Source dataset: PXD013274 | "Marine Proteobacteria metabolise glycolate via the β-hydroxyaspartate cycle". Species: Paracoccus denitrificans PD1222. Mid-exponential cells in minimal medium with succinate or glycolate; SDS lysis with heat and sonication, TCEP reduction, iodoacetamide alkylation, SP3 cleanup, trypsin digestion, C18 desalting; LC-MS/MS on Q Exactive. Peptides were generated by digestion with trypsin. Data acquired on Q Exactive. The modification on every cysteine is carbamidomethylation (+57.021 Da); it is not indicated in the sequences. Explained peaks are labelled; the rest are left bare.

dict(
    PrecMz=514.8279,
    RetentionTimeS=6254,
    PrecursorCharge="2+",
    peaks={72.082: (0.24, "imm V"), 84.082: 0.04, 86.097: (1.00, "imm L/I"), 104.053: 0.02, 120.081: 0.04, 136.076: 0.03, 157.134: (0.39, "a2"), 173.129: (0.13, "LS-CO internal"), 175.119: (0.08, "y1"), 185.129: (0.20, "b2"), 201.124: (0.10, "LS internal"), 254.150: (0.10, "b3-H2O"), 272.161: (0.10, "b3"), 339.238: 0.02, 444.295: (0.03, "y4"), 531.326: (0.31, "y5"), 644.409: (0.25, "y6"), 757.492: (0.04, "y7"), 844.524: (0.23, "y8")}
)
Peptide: ALSLLSLVGR [secure]
Modifications: none
Molecular formula: C46H85N13O13
Mass error: +2.2 ppm
Intensity explained: 95%
Taxon: Paracoccus denitrificans
Order not fixed by the main ion series: A1-L2, L7-G9